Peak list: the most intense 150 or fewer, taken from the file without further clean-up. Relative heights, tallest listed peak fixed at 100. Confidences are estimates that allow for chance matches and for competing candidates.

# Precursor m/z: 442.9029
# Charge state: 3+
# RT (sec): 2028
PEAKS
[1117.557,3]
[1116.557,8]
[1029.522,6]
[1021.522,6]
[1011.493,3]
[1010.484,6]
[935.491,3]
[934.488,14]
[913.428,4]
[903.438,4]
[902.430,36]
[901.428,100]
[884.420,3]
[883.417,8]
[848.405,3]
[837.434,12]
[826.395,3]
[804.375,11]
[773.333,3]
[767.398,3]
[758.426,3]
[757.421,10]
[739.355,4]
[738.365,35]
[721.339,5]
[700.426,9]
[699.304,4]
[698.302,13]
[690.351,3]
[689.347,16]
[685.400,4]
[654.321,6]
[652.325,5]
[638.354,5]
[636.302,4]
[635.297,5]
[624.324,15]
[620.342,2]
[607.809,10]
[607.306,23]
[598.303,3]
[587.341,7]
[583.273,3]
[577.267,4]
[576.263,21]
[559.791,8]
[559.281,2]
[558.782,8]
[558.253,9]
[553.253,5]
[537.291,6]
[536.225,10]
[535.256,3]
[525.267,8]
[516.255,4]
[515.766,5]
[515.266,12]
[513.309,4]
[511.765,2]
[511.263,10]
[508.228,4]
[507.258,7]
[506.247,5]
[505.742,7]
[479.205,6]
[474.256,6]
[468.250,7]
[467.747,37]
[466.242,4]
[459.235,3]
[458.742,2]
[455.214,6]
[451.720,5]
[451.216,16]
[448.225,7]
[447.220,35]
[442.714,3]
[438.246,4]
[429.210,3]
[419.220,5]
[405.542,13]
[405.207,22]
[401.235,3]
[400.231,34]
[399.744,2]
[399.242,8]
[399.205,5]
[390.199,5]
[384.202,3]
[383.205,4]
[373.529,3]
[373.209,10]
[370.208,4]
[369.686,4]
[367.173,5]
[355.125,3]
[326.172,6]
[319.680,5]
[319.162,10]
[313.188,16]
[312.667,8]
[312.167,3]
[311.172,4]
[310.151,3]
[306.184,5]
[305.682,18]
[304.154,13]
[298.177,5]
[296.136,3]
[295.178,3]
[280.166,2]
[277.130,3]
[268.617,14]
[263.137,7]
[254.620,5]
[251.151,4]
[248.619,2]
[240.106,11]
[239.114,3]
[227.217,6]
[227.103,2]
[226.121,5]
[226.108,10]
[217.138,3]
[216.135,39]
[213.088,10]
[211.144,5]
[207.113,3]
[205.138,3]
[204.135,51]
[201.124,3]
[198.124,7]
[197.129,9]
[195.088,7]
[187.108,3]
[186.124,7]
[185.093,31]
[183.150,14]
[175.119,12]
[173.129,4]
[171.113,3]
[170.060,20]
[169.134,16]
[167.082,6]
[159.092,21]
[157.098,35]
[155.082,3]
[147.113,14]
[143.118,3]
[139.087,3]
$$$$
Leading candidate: LPSKPDIEGADGK - high
Modified residues: none | Precursor error: +3.1 ppm | Explained intensity: 42% | Backbone bonds with an ion: 12 of 12 | Protein: AHNAK nucleoprotein (ahnak, F1QZ50) | Taxon: Danio rerio | Measured neutral mass: 1325.687 Da | Residues whose order the peaks leave open: none
Assigned peaks: 147.113 -> y1+ | 183.150 -> a2+ | 186.124 -> y2-H2O+ | 187.108 -> y2-NH3+ | 204.135 -> y2+ | 205.138 -> y2+ 13C | 211.144 -> b2+ | 280.166 -> b3-H2O+ | 295.178 -> internal PSK-H2O | 298.177 -> b3+ | 313.188 -> internal PSK | 319.162 -> y3+ | 319.680 -> b6++ | 326.172 -> internal PDI | 390.199 -> y4+ | 405.207 -> y12+++ | 405.542 -> y12+++ 13C | 429.210 -> y5-H2O+ | 447.220 -> y5+ | 448.225 -> y5+ 13C | 451.216 -> y9++ | 451.720 -> y9++ 13C | 455.214 -> internal PDIE | 515.266 -> y10++ | 515.766 -> y10++ 13C | 525.267 -> internal PSKPD | 558.253 -> y6-H2O+ | 558.782 -> y11++ | 559.281 -> y11++ 13C | 576.263 -> y6+ | 577.267 -> y6+ 13C | 583.273 -> internal PDIEGA | 598.303 -> y12-H2O++ | 607.306 -> y12++ | 607.809 -> y12++ 13C | 620.342 -> b6-H2O+ | 638.354 -> b6+ | 689.347 -> y7+ | 690.351 -> y7+ 13C | 804.375 -> y8+ | 883.417 -> y9-H2O+ | 884.420 -> y9-H2O+ 13C | 901.428 -> y9+ | 902.430 -> y9+ 13C | 903.438 -> y9+ 13C2 | 1029.522 -> y10+ | 1116.557 -> y11+ | 1117.557 -> y11+ 13C
Further peaks fit a co-eluting peptide: WATHGVPSPVNSHPQR [z=4] - 175.119 -> y1+ | 400.231 -> y3+ | 537.291 -> y4+ | 553.253 -> b5+ | 624.324 -> y5+ | 652.325 -> b6+ | 738.365 -> y6+ | 837.434 -> y7+ | 934.488 -> y8+ | 1021.522 -> y9+

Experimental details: Sample species: Danio rerio. Protease: trypsin. MS2 fragmentation method: HCD.